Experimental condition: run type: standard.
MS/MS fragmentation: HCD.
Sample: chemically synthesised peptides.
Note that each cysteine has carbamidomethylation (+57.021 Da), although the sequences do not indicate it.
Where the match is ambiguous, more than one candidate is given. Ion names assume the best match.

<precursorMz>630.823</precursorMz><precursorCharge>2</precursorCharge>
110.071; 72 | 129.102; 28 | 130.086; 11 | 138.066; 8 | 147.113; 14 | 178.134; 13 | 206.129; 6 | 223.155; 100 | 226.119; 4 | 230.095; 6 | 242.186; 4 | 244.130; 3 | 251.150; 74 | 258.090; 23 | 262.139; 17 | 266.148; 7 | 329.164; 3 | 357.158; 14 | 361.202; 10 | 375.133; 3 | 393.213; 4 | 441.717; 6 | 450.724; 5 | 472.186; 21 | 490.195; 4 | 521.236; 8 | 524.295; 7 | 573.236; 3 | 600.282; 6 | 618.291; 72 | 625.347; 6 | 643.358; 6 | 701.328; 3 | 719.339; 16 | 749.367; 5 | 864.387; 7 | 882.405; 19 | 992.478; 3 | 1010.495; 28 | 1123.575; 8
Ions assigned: 147.11: y(1), 262.14: y(2), 521.24: y(4), 618.29: y(5), 719.34: y(6), 882.41: y(7), 1010.50: y(8), 1123.58: y(9), 251.15: b(2), 643.36: b(5), 450.72: b(7) 2+, 129.10: y(1)-H2O, 130.09: y(1)-NH3, 244.13: y(2)-H2O, 600.28: y(5)-H2O, 701.33: y(6)-H2O, 864.39: y(7)-H2O, 992.48: y(8)-H2O, 524.30: b(4)-H2O, 625.35: b(5)-H2O, 441.72: b(7)-H2O 2+, 223.16: a(2), 230.10: PC-CO internal, 242.19: LK internal, 258.09: PC internal, 357.16: PCV internal, 375.13: CVD internal, 393.21: KYT internal, 472.19: PCVD internal, 110.07: imm H
Ranked matches:
1. HLKYTPCVDK [99%]
PTMs: only the fixed ones | Elemental formula: C56H89N15O16S | Calculated mass: 1259.6332 Da | Matched intensity: 90% | Observed mass: 1259.631 Da